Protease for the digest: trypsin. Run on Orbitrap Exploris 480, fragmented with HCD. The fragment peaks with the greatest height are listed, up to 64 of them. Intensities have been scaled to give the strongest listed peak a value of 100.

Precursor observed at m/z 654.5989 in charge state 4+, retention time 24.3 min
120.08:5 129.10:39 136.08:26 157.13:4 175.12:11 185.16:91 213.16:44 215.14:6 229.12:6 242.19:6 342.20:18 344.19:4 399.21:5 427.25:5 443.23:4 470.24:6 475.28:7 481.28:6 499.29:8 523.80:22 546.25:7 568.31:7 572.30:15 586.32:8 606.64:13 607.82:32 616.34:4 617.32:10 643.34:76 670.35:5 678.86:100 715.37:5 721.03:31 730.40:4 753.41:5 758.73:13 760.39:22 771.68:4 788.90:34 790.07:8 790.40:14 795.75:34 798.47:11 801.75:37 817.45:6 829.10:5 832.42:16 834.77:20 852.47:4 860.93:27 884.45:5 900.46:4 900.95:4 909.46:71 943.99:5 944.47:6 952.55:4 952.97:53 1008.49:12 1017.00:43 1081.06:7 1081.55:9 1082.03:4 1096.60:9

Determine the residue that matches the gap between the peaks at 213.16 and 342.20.
The residue mass of glutamate (E) is 129.04, which matches the gap of 129.04.

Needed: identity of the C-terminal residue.
It is arginine (R).

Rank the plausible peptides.
IVEIKQSPGSGYAAAGRAEIFASHR - 99%

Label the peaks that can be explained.
175.12 [y1], 399.21 [y3], 470.24 [y4], 617.32 [y5], 730.40 [y6], 572.30 [y10²⁺], 607.82 [y11²⁺], 643.34 [y12²⁺], 678.86 [y13²⁺], 760.39 [y14²⁺], 788.90 [y15²⁺], 832.42 [y16²⁺], 860.93 [y17²⁺], 909.46 [y18²⁺], 606.64 [y18³⁺], 952.97 [y19²⁺], 1017.00 [y20²⁺], 721.03 [y21³⁺], 758.73 [y22³⁺], 801.75 [y23³⁺], 834.77 [y24³⁺], 213.16 [b2], 342.20 [b3], 798.47 [b7], 952.55 [b9], 1096.60 [b11], 586.32 [b18³⁺], 670.35 [y13-NH3²⁺], 900.95 [y18-NH3²⁺], 1008.49 [y20-NH3²⁺], 185.16 [a2], 229.12 [int(VE)], 242.19 [int(IK)], 344.19 [int(KQS)], 499.29 [int(EIKQ)], 120.08 [imm. F], 136.08 [imm. Y]

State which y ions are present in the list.
y1, y3, y4, y5, y6, y10, y11, y12, y13, y14, y15, y16, y17, y18, y19, y20, y21, y22, y23 and y24.

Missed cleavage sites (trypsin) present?
The enzyme failed to cut after K5 and R17, giving a count of 2.

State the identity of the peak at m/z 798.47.
The ion b7 gives the peak at m/z 798.47; it corresponds to the first 7 residues (IVEIKQS), charge 1+.

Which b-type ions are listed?
b2, b3, b7, b9, b11 and b18.